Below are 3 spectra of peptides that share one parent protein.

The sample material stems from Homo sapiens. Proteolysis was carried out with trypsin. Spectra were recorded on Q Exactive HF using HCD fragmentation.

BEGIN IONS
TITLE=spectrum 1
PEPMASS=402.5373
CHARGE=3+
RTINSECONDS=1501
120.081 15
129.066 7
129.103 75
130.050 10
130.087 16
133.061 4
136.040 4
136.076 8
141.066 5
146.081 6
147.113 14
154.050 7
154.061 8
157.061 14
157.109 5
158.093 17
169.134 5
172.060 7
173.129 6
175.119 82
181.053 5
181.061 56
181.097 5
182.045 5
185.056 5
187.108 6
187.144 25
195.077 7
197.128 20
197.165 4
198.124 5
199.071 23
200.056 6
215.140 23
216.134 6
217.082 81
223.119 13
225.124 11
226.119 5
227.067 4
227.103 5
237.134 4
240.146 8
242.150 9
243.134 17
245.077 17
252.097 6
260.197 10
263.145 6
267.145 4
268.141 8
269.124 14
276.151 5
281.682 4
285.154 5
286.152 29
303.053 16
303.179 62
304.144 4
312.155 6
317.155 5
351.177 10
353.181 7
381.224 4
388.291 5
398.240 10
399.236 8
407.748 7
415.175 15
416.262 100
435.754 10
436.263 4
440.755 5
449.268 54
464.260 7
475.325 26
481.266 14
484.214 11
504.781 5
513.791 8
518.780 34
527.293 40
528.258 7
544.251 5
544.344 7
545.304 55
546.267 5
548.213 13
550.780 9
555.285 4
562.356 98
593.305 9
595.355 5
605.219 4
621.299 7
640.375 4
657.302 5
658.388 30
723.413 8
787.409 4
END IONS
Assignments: 157.109 y1-H2O | 158.093 y1-NH3 | 175.119 y1 | 217.082 a2 | 227.067 b2-H2O | 245.077 b2 | 286.152 y2-NH3 | 303.179 y2 | 399.236 y3-NH3 | 407.748 y6(2+) | 416.262 y3 | 449.268 y7-CH4SO(2+) | 481.266 y7(2+) | 484.214 b4-CH4SO | 527.293 y4-H2O | 545.304 y4 | 546.267 internal EM(+15.99)RL | 548.213 b4 | 640.375 y5-H2O | 658.388 y5
Match: DEM(+15.99)RLELQR
Chance of being right: 99%
Other candidates: -

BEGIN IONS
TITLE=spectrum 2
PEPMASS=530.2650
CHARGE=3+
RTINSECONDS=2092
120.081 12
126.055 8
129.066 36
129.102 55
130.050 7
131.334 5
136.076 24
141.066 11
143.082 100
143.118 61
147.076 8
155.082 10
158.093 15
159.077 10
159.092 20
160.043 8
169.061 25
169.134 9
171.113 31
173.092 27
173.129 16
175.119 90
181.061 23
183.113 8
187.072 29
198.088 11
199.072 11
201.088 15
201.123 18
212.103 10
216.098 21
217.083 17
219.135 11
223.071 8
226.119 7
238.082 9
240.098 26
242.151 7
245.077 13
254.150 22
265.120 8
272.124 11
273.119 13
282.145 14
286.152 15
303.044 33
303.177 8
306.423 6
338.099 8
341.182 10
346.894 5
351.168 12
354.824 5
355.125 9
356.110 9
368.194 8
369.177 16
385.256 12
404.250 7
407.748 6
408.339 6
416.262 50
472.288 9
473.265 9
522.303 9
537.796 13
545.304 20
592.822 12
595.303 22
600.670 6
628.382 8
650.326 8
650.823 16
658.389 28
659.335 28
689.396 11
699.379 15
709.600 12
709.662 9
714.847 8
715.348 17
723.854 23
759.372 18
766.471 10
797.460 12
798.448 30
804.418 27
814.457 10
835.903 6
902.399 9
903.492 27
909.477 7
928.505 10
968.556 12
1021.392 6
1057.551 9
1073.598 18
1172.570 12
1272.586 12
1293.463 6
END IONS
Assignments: 143.082 b2 | 158.093 y1-NH3 | 175.119 y1 | 272.124 b3 | 286.152 y2-NH3 | 303.177 y2 | 407.748 y6(2+) | 416.262 y3 | 473.265 y7(2+) | 545.304 y4 | 595.303 y9(2+) | 650.326 y10-H2O(2+) | 650.823 y10-NH3(2+) | 658.389 y5 | 659.335 y10(2+) | 714.847 y11-H2O(2+) | 723.854 y11(2+) | 759.372 y12(2+) | 797.460 y6-NH3 | 928.505 y7-NH3 | 1057.551 y8-NH3 | 1172.570 y9-NH3
Match: AAEQDEMRLELQR
Chance of being right: 99%
Other candidates: -

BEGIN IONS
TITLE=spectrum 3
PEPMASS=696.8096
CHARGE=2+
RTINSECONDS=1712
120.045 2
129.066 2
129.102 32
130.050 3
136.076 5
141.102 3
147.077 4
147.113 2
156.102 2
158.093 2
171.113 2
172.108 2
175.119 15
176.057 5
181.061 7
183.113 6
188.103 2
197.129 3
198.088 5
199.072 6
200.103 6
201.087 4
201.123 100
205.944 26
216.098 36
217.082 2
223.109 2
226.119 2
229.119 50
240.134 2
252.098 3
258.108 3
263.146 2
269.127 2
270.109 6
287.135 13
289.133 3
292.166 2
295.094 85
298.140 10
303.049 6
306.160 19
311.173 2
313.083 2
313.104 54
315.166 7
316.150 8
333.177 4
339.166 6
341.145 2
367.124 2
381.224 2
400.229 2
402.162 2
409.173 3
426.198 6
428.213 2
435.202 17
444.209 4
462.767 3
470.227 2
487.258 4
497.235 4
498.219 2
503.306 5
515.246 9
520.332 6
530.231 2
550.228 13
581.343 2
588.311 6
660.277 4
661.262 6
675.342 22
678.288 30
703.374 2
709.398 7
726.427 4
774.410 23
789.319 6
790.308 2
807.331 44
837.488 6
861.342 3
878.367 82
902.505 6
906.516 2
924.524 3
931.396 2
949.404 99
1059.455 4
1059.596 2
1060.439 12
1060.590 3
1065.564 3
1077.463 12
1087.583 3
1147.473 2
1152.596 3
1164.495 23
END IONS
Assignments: 158.093 y1-NH3 | 172.108 internal QA-CO | 175.119 y1 | 188.103 internal SQ-CO | 198.088 internal SQ-H2O | 200.103 internal QA | 201.087 internal AE | 201.123 a2 | 216.098 internal SQ | 229.119 b2 | 258.108 internal EQ | 269.127 internal SQA-H2O | 287.135 internal SQA | 289.133 y2-NH3 | 298.140 b3-H2O | 306.160 y2 | 316.150 b3 | 426.198 b4-H2O | 435.202 y3 | 444.209 b4 | 497.235 b5-H2O | 498.219 b5-NH3 | 515.246 b5 | 530.231 y9-H2O(2+) | 550.228 y4 | 660.277 y5-H2O | 661.262 y5-NH3 | 678.288 y5 | 789.319 y6-H2O | 790.308 y6-NH3 | 807.331 y6 | 861.342 y7-NH3 | 878.367 y7 | 931.396 y8-H2O | 949.404 y8 | 1059.455 y9-H2O | 1060.439 y9-NH3 | 1077.463 y9 | 1147.473 y10-NH3 | 1164.495 y10
Match: DLSQAAEQDEMR
Chance of being right: 99%
Other candidates: -

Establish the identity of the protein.
Somatostatin (SST, P61278).

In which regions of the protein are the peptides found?
DLSQAAEQDEMR (72-83), AAEQDEMRLELQR (76-88), DEMRLELQR (80-88).

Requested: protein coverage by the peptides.
The sequence coverage is 17 of 116 residues, equal to 15%.